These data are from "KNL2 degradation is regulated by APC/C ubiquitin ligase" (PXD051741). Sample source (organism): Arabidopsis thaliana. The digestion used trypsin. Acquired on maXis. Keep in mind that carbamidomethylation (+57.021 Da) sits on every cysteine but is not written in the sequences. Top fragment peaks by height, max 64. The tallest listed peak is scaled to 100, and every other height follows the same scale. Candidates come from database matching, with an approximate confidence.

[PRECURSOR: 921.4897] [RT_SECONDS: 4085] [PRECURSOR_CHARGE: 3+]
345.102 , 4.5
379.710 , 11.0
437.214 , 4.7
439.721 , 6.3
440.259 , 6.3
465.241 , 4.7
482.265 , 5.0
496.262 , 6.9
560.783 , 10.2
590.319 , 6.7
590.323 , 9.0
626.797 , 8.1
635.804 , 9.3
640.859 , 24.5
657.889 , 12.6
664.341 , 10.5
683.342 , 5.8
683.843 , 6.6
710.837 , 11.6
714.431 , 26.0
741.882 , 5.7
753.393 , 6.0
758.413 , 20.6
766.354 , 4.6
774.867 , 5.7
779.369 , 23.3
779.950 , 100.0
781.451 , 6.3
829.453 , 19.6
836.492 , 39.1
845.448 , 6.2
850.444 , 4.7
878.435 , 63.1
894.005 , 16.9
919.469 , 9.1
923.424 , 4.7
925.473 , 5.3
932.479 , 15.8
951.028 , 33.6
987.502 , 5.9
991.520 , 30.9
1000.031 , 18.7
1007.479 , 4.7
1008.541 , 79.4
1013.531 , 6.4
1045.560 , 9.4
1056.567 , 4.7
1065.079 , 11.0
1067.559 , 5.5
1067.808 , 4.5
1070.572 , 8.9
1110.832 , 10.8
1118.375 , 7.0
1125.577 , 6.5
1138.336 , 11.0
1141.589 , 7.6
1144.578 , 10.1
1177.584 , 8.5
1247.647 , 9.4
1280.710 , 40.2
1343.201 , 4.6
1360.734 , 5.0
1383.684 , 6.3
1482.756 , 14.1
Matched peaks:
| m/z | ion |
|---|---|
| 440.26 | y4 |
| 753.39 | y7 |
| 1070.57 | y10 |
| 1280.71 | y12 |
| 640.86 | y12 2+ |
| 1383.68 | b13 |
| 1482.76 | b14 |
| 781.45 | y15-H2O 2+ |
Sequence: SPIPNTPSFNQSLVPLGFLNQAPAPR - about even
Neutral mass: 2761.447 Da